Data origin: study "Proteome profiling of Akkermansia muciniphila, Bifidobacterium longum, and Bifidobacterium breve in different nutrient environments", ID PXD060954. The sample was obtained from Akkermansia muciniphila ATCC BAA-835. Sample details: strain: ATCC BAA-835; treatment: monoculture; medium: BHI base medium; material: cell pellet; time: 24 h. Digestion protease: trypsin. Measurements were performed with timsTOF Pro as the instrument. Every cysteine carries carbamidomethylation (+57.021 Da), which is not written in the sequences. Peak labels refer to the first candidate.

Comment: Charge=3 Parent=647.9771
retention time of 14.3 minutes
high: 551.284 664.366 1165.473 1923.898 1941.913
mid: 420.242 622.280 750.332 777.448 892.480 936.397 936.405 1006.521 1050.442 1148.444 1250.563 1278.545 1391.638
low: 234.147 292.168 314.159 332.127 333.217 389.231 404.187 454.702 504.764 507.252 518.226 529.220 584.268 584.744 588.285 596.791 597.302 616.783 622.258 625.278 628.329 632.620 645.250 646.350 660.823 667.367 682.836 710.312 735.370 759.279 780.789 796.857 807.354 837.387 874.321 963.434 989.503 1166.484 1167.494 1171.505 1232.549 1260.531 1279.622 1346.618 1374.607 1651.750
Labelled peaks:
y2 +SK 234.147
y3 +V 333.217
y4 +S 420.242
y5 +M 551.284
y6 +I 664.366
y7 +I 777.448
y7++ 389.231
y8 +D 892.480
y9 +N 1006.521
y11++ +GE 596.791
y12++ +Q 660.823
b2 +YK 292.168
b4 +NT 507.252
b5 +D 622.280
b6 +Q 750.332
b7 +G 807.354
b7++ 404.187
b8 +E 936.405
b9 +N 1050.442
b10 +D 1165.473
b11 +I 1278.545
b12 +I 1391.638
y6-H2O 646.350
y9-NH3 989.503
y11-NH3++ 588.285
b10-NH3 1148.444
b11-H2O 1260.531
b12-NH3 1374.607
b14-NH3++ 796.857
a11 1250.563
p 1941.913
b10 iso1 1166.484
b10 iso2 1167.494
Peptide: YKNTDQGENDIIMSVSK, 60%; or YKNTDQGENDLIMSVSK, 35%
Mass alone cannot separate the I and L versions.
Observed mass: 1940.909 Da